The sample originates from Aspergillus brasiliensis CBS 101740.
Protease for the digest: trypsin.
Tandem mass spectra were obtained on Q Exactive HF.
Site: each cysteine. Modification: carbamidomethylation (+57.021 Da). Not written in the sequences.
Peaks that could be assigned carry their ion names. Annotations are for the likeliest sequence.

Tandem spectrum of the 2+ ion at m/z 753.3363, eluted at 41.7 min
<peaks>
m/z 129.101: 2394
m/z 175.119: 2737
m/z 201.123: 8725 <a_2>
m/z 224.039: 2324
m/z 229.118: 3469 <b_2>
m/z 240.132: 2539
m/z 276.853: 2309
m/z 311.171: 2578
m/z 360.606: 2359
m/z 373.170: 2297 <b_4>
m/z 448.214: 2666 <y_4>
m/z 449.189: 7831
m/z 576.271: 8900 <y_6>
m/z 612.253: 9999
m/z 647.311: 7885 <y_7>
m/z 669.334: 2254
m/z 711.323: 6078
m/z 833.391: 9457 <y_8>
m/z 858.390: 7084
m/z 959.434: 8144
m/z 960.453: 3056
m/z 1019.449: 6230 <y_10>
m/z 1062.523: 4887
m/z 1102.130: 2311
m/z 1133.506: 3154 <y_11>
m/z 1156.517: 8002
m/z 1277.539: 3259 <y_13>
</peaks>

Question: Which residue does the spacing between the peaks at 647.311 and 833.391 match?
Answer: The observed gap, 186.080, agrees with the residue mass of tryptophan (W), 186.079.

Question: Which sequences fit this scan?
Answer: DLGSNGEWAGATGRD
Confidence in the match: very high, 99%

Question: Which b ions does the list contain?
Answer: b2 and b4.

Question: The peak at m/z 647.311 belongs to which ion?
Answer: What appears at m/z 647.311 is y_7, namely the last 7 residues (AGATGRD), charge 1+.

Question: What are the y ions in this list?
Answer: y4, y6, y7, y8, y10, y11 and y13.

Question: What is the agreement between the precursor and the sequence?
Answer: Error +2.5 ppm vs. calculated m/z 753.3344.